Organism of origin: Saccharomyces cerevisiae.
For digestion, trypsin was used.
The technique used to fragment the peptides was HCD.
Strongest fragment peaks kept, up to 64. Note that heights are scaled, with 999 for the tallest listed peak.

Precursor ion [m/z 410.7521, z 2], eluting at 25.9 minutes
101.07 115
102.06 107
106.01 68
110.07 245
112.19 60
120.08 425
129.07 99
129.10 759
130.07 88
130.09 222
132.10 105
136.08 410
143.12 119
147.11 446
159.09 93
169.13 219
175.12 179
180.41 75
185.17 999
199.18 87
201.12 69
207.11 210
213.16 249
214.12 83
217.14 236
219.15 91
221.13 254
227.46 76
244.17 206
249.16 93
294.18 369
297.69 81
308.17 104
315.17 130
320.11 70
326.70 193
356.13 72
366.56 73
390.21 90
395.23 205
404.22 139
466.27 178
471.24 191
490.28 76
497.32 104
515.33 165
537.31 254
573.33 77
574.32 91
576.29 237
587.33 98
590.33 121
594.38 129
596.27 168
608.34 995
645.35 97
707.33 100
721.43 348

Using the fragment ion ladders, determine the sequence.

The precursor sits at m/z 410.7521 with charge 2+, so the neutral mass is 819.490 Da.

y ions, from the C-terminus, starting at water plus a proton (19.018):
y1 147.11: +128.09 = K
y2 294.18: +147.07 = F
y3 395.23: +101.05 = T
y4 466.27: +71.04 = A
y5 537.31: +71.04 = A
y6 608.34: +71.03 = A
y7 721.43: +113.09 = L/I
From the final y ion to the full peptide (MH+): 99.07 = V

Peptide matched to the spectrum: VLAAATFK, computed mass 819.485 Da. Caveat: nothing in these steps tells L from I.

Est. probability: 99%
Explained peaks: 120.08 is imm. F | 129.10 is y1-H2O | 130.09 is y1-NH3 | 147.11 is y1 | 185.17 is a2 | 213.16 is b2 | 214.12 is internal AAA | 294.18 is y2 | 315.17 is internal AAAT | 395.23 is y3 | 466.27 is y4 | 537.31 is y5 | 590.33 is y6-H2O | 608.34 is y6 | 721.43 is y7